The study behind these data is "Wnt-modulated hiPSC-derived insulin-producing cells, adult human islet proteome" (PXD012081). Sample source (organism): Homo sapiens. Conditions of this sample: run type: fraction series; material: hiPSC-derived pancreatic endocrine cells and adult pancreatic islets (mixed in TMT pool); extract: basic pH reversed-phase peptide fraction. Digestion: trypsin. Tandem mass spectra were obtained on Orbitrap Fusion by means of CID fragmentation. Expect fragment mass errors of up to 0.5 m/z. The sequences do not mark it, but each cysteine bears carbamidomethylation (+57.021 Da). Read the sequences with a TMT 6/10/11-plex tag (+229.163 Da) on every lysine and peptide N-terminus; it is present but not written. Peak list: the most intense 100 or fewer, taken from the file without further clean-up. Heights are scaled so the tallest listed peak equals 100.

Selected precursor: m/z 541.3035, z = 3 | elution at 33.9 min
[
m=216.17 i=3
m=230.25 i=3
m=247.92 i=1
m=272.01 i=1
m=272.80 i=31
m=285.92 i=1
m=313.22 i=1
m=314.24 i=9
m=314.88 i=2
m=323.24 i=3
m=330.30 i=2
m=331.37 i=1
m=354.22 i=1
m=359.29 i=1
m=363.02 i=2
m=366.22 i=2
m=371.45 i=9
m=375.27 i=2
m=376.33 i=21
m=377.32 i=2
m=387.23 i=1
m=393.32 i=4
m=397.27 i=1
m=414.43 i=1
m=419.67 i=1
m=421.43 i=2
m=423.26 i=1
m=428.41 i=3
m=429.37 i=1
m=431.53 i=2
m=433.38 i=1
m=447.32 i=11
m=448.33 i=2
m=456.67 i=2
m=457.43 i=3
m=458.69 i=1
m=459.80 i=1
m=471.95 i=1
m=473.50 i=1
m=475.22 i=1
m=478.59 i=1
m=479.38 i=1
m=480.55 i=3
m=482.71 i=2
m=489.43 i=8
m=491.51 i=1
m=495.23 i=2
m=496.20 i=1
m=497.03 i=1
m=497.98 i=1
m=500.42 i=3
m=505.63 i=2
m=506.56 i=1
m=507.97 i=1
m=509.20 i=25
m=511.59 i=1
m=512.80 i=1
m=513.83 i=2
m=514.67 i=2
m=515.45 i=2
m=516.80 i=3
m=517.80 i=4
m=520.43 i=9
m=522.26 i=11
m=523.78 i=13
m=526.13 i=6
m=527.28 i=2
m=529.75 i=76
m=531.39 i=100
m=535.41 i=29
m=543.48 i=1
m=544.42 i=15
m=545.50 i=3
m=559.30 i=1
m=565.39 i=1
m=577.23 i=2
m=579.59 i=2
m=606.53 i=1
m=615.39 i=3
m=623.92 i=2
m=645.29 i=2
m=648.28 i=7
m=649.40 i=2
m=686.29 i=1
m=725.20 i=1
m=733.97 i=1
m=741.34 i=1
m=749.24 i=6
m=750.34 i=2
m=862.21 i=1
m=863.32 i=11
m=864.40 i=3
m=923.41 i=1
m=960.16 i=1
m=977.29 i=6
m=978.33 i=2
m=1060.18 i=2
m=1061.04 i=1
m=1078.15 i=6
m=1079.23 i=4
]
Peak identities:
mz,ion
376.33,y1 +K
447.32,y2 +A
544.42,y3 +P
272.80,y3++
645.29,y4 +T
323.24,y4++
523.78,y8++
393.32,b1 +Y
648.28,b4 +PSA
749.24,b5 +T
863.32,b6 +N
977.29,b7 +N
623.92,b10++ +TPA
371.45,y5-H2O++
535.41,p-H2O+++
377.32,y1 13C
448.33,y2 13C
545.50,y3 13C
649.40,b4 13C
750.34,b5 13C
864.40,b6 13C
978.33,b7 13C
First choice: YPSATNNTPAK
Probability: 0.99
Modified residues: only the fixed ones
Formula: C66[13C]8H118N16[15N]2O22
Precursor error: +0.6 ppm
Intensity explained: 34%
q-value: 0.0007
Protein: Gem-associated protein 5 (GEMIN5, Q8TEQ6)
Measured neutral mass: 1620.889 Da
Stretches of unproven order: P2-S3